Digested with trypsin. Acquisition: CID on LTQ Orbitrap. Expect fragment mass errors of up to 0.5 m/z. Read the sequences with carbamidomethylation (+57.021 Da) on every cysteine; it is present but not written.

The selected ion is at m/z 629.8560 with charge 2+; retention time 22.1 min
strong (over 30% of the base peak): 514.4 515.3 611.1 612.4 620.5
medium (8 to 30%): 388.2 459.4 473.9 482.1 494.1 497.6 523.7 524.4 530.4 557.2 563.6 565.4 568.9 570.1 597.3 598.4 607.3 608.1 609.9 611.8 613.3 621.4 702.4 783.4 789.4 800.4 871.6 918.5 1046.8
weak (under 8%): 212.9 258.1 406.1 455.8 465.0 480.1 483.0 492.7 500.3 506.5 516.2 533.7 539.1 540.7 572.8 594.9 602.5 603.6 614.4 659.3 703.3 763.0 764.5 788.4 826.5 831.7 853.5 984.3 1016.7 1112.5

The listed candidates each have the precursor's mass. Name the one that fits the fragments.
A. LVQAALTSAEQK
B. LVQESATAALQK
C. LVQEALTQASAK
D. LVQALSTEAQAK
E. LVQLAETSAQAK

Answer: B
Ion matches (b and y): 8 for A, 14 for B, 7 for C, 7 for D and 6 for E.

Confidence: 99%
Fragment annotation:
388.2 → y3
459.4 → y4
530.4 → y5
702.4 → y7
789.4 → y8
918.5 → y9
1046.8 → y10
523.7 → y10^2
557.2 → b5
800.4 → b8
871.6 → b9
984.3 → b10
1112.5 → b11
258.1 → y2-17
539.1 → b5-18
783.4 → b8-17
853.5 → b9-18
620.5 → precursor-18^2
703.3 → y7 iso1